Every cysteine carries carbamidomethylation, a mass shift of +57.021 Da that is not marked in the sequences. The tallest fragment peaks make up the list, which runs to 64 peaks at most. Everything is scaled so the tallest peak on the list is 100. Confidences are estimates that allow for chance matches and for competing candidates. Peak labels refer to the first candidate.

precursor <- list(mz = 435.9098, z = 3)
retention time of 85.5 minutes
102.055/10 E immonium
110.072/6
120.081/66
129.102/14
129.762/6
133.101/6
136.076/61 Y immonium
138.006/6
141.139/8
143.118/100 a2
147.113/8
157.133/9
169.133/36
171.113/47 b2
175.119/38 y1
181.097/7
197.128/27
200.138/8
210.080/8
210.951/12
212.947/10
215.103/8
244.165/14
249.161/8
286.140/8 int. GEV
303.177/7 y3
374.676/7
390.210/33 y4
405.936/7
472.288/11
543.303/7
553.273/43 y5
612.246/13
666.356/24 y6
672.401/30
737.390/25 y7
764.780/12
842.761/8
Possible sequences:
1. AVLGEVALYSGAR (prob. 0.99)
Elemental formula: C58H96N16O18
Monoisotopic mass: 1304.7089 Da
Precursor mass error: -1.0 ppm
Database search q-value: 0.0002
Protein: Valine--tRNA ligase (Vars1, Q9Z1Q9)
Residues: 202-214
Taxon: Mus musculus
Observed mass: 1304.708 Da
Order not shown by the fragments: A1-V2, L3-V6, G11-A12

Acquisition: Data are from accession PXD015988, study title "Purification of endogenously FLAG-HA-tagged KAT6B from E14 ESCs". Sample source (organism): Mus musculus. Sample details: strain: E14 embryonic stem cells; material: nuclear extract; genotype: endogenous N-terminal FLAG-HA-tagged Kat6b; treatment: FLAG affinity purification, bait KAT6B; extract: anti-FLAG pull-down eluate, in-gel trypsin digest. Protease: trypsin. Which instrument and fragmentation? Orbitrap Fusion Lumos and HCD.